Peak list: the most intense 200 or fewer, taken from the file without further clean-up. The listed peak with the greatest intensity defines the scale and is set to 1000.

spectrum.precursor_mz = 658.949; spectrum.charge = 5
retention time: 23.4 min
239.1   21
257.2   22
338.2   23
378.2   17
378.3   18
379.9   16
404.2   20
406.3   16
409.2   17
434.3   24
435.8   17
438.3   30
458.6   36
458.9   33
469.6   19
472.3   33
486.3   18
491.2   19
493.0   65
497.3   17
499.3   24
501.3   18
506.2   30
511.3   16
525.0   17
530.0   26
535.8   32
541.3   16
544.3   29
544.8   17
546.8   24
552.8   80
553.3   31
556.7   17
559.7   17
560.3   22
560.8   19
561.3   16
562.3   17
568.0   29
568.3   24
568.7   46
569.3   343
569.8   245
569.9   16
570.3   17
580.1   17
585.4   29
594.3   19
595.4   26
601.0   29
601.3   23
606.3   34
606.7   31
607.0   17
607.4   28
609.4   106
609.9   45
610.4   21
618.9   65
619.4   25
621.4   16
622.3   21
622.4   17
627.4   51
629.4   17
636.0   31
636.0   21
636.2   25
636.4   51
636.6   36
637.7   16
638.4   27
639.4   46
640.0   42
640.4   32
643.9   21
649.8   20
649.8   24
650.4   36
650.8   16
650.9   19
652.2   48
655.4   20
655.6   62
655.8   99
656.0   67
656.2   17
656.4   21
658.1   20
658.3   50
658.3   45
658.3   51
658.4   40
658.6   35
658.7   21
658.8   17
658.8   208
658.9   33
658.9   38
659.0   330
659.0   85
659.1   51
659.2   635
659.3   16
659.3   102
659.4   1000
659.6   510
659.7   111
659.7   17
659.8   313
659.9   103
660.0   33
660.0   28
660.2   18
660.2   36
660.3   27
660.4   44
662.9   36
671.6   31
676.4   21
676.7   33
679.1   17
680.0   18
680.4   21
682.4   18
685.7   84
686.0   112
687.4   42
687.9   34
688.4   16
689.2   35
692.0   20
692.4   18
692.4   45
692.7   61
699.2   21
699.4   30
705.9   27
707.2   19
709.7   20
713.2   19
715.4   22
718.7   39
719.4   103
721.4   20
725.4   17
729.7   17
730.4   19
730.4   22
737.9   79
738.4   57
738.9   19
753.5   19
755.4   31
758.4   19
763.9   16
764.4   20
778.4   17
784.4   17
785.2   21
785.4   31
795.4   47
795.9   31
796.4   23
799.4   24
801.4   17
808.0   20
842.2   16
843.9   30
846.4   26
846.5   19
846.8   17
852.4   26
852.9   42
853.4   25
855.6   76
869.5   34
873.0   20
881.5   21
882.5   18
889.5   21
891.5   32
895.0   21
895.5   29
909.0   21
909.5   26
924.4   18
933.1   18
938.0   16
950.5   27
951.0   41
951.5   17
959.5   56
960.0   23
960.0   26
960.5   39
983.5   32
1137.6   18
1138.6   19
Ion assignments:
257.2,y2+
499.3,y4+
627.4,y5+
755.4,y6+
869.5,y7+
983.5,y9+
1137.6,y11+
506.2,b4+
889.5,b7+
552.8,b9++
609.4,b10++
686.0,b18+++
655.6,p-H2O^5
Possible sequences:
1. DFKDRVQSKIGSLDNITHVPGGGNKKIETH 99%
Elemental formula: C142H232N44O46; Monoisotopic mass: 3289.7167 Da; Intensity explained: 7%; Source protein: Microtubule-associated protein tau (MAPT, P10636); Protein positions: 662-691; Precursor neutral mass: 3289.709 Da; Order not shown by the fragments: D1-D4, R5-Q7, S8-K9, G11-H18, P20-G21, I27-E28, T29-H30

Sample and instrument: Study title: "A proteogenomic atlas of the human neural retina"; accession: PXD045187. The material is from Homo sapiens. The sample: material: neural retina; clinical group: healthy (no visual impairment). Proteins were cut into peptides with chymotrypsin. Recorded on timsTOF Pro 2. Fragments were measured at unit resolution, so match them within 0.5 m/z.